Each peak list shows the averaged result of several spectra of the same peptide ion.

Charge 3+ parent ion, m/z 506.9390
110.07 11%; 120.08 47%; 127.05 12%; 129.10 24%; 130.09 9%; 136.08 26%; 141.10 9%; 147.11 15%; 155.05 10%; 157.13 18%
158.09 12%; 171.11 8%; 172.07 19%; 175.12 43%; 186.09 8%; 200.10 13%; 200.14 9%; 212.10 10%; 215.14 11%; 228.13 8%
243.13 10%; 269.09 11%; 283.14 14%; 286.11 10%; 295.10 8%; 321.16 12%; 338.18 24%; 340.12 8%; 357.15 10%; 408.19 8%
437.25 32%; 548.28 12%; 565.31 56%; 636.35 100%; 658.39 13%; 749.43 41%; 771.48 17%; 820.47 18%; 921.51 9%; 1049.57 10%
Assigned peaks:
136.08 immonium Y
155.05 b2-NH3+
158.09 y1-NH3+
171.11 LG internal
172.07 b2+
175.12 y1+
186.09 NA internal
200.10 AQ internal
200.14 QV-CO internal
228.13 QV internal
269.09 b3-NH3+
286.11 b3+
321.16 y2-NH3+
338.18 y2+
340.12 b4-NH3+
357.15 b4+
437.25 y3+
548.28 y4-NH3+
565.31 y4+
636.35 y5+
749.43 y6+
820.47 y7+
921.51 y8+
1049.57 y10+
Likeliest peptide: GNNALGATALAQVYR, probability 0.99
PTMs: none; Elemental formula: C65H107N21O21; Intensity explained: 68%; Cleavages seen: 12 of 14; Source protein: Phosphoribosylformylglycinamidine synthase (purL, P15254); Residues: 834-848; Protein's organism: Escherichia coli

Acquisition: Sample source (organism): Escherichia coli. Fragmentation: HCD.